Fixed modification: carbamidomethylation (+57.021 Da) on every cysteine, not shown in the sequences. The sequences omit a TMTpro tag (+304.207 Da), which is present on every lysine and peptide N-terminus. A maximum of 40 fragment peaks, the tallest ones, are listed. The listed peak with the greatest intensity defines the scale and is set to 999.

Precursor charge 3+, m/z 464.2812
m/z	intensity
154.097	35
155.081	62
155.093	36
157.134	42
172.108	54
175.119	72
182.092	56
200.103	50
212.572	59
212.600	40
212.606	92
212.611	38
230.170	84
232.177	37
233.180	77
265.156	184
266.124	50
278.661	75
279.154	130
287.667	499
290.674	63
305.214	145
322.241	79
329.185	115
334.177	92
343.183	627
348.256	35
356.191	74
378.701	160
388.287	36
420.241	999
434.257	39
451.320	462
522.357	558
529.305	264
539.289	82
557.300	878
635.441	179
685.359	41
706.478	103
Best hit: DHQALAK
Confidence: 0.99
Could also be: none
Modifications: only the fixed ones
Molecular formula: C49[13C]14H105N13[15N]4O17
Calculated mass: 1389.8225 Da
Precursor mass error: -0.6 ppm
Residues whose order the peaks leave open: none
Interpreted peaks: 172.108 -> internal-QA-CO, 200.103 -> internal-QA, 266.124 -> internal-HQ, 279.154 -> b2++, 305.214 -> intact tag, 334.177 -> b3-H2O++, 343.183 -> b3++, 378.701 -> b4++, 420.241 -> b1+, 451.320 -> y1+, 522.357 -> y2+, 529.305 -> a2+, 539.289 -> b2-H2O+, 557.300 -> b2+, 635.441 -> y3+, 685.359 -> b3+, 706.478 -> y4+

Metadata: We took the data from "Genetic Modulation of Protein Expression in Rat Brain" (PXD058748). Biological source: Rattus norvegicus. Experimental condition: material: whole brain. The digesting enzyme was trypsin. The fragmentation method was HCD, and the measurements were made on Orbitrap Fusion.